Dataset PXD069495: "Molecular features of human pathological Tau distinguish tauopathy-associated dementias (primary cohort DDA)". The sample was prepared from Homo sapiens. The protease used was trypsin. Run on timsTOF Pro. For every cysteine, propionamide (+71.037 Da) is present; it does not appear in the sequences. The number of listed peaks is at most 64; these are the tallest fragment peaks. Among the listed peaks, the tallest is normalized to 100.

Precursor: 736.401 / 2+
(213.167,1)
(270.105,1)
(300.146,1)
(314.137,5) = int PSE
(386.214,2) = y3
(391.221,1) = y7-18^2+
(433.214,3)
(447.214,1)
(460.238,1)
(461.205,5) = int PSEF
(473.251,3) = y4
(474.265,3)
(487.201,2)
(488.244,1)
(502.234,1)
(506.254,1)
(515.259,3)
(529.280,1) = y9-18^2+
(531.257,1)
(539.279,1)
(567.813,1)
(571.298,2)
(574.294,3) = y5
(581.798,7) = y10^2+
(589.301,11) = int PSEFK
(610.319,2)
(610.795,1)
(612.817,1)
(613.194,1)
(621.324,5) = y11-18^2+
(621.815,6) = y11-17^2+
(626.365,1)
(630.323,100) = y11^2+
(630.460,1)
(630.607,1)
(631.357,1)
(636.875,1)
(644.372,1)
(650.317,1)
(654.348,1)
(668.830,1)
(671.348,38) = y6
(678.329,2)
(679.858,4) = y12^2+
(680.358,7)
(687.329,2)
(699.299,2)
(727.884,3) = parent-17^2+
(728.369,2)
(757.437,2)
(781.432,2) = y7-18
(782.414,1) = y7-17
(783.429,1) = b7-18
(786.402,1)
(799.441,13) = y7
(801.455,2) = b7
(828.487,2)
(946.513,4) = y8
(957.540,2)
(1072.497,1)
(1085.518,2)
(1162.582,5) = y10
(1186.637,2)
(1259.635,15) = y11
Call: IVPSEFKPTSPNR
Confidence in the match: very high, 99%
PTMs: none
Monoisotopic mass: 1470.7831 Da
Protein's organism: Homo sapiens
Measured neutral mass: 1470.787 Da